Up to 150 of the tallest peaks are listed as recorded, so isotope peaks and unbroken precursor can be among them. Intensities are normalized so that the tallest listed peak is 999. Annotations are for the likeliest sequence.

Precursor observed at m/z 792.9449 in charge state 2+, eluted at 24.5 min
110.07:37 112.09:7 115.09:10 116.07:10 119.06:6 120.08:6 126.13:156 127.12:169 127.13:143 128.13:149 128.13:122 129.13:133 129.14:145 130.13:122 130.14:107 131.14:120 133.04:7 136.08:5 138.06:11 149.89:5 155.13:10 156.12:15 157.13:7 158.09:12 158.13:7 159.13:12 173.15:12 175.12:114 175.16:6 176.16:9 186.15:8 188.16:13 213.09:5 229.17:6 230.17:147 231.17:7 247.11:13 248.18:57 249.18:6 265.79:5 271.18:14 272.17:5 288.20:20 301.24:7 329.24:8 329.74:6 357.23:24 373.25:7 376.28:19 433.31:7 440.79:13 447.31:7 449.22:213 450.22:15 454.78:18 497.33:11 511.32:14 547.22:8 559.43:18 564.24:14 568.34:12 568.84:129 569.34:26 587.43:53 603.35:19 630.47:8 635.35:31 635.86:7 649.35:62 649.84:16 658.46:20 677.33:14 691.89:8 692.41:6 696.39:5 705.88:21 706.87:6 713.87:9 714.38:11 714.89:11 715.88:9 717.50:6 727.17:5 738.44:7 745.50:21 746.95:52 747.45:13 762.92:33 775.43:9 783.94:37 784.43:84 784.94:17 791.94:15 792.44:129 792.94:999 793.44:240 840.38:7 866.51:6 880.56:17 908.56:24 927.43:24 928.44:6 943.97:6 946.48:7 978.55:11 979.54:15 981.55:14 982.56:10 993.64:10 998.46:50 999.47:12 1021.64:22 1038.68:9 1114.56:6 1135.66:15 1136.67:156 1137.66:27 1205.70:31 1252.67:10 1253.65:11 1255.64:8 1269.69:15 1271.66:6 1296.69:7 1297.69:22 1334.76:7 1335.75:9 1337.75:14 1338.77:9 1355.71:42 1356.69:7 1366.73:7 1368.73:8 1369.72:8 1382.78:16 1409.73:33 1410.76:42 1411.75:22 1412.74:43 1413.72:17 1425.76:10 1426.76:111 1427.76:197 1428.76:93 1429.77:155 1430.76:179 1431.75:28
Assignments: nothing assigned
Best match: no confident match

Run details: Sample from Homo sapiens. Sample details: material: vitreous humor. The digestion used trypsin. MS instrument: Orbitrap Exploris 480 | fragmentation: HCD.